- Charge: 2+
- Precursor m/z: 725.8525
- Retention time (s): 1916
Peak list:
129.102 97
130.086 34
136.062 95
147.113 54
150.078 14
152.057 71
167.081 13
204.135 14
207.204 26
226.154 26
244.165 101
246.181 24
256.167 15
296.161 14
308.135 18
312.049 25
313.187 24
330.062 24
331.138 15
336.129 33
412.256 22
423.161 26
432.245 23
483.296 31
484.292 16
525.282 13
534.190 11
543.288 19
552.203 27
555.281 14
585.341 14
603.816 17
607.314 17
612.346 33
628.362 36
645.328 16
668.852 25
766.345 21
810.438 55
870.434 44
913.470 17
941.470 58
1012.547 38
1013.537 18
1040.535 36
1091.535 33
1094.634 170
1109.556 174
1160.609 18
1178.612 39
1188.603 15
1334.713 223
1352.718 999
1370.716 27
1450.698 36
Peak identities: 147.113 = y1 | 244.165 = y2 | 543.288 = b4 | 870.434 = b7 | 941.470 = b8 | 1040.535 = b9 | 129.102 = y1-H2O | 130.086 = y1-NH3 | 226.154 = y2-H2O | 313.187 = y3-H3PO4 | 412.256 = y4-H3PO4 | 483.296 = y5-H3PO4 | 810.438 = y8-H3PO4 | 1094.634 = y10-H3PO4 | 525.282 = b4-H2O | 1109.556 = b10-H3PO4 | 555.281 = b10-H3PO4^2 | 913.470 = a8 | 1012.547 = a9 | 1450.698 = prec
Match: EEKRPTEAVS[Phospho]PK
How sure: 0.99
Next best: nothing close
PTMs: phosphorylation on S10; Mass error: +2.7 ppm; Backbone bonds with an ion: 6 of 11; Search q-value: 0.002; Protein match: Serine and arginine-rich splicing factor 11 (Srsf11, E9Q6E5); Measured neutral mass: 1449.690 Da; Order taken from the database: E1-R4, P5-E7

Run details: Taxon: Mus musculus. The digestion used trypsin. Acquisition was done on Q Exactive HF.